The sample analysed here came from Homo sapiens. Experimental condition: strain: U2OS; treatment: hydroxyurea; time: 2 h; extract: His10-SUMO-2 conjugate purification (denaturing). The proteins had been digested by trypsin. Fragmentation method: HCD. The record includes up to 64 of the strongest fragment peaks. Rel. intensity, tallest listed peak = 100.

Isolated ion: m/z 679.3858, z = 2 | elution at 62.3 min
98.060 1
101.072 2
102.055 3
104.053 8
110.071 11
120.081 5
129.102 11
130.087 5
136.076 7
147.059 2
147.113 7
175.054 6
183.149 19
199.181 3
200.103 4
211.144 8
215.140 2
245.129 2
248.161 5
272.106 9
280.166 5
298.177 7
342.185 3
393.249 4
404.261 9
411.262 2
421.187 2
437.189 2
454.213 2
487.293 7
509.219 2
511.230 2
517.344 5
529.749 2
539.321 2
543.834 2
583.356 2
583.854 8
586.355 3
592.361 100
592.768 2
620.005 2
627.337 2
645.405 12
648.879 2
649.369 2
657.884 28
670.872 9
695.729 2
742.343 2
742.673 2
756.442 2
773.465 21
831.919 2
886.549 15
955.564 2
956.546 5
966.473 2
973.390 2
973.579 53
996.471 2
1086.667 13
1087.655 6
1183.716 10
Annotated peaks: [(101.072, "imm(Q)"), (104.053, "imm(M)"), (129.102, "y1-H2O"), (130.087, "y1-NH3"), (147.059, "a1"), (147.113, "y1"), (175.054, "b1"), (183.149, "int. PI-CO"), (211.144, "int. PI"), (248.161, "y2"), (272.106, "b2"), (280.166, "int. PIS-H2O"), (298.177, "int. PIS"), (404.261, "y3"), (411.262, "int. PISL"), (454.213, "b4-H2O"), (487.293, "y8^2"), (517.344, "y4"), (539.321, "int. PISLQ"), (543.834, "y9^2"), (583.356, "y10-H2O^2"), (583.854, "y10-NH3^2"), (592.361, "y10^2"), (645.405, "y5"), (670.872, "precursor-NH3^2"), (756.442, "y6-NH3"), (773.465, "y6"), (886.549, "y7"), (955.564, "y8-H2O"), (956.546, "y8-NH3"), (973.579, "y8"), (1086.667, "y9"), (1183.716, "y10")]
Proposed sequence: (+43.01)-MPISLQQIRTK (confidence 0.99)
Mods: carbamylation on the N-terminus
Elemental formula: C58H104N18O17S
Precursor error: +1.7 ppm
Intensity explained: 77%
Bond coverage: 10 of 10
Source protein: Protein polybromo-1 (PBRM1, Q86U86)
Protein's organism: Homo sapiens